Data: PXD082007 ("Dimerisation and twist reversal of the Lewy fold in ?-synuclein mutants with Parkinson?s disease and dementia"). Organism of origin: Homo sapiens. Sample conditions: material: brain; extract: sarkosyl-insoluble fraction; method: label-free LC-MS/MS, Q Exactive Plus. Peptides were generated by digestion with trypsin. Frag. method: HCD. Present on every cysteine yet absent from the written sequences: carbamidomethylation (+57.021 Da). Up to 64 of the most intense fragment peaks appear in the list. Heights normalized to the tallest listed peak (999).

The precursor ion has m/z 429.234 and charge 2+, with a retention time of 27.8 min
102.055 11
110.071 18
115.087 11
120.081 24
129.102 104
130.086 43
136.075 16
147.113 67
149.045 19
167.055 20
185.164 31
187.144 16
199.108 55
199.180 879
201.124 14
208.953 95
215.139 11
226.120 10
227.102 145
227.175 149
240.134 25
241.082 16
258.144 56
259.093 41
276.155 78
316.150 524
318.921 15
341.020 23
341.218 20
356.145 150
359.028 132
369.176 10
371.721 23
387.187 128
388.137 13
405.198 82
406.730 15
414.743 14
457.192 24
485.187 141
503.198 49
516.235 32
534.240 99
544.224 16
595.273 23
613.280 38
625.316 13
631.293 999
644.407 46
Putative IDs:
1. LIPEEEK | 65%
2. LLPEEEK | 30%
Leucine and isoleucine cannot be told apart here.
Neutral mass: 856.453 Da
Fragment matches (best match):
| m/z | ion |
|---|---|
| 147.113 | y1 +K |
| 276.155 | y2 +E |
| 405.198 | y3 +E |
| 534.240 | y4 +E |
| 631.293 | y5 +P |
| 316.150 | y5 2+ |
| 227.175 | b2 +LI |
| 129.102 | y1-H2O |
| 130.086 | y1-NH3 |
| 258.144 | y2-H2O |
| 387.187 | y3-H2O |
| 516.235 | y4-H2O |
| 613.280 | y5-H2O |
| 199.180 | a2 |
| 199.108 | internal-PE-CO |
| 227.102 | internal-PE |
| 241.082 | internal-EE-H2O |
| 259.093 | internal-EE |
| 356.145 | internal-PEE |
| 388.137 | internal-EEE |
| 485.187 | internal-PEEE |
| 102.055 | imm. E |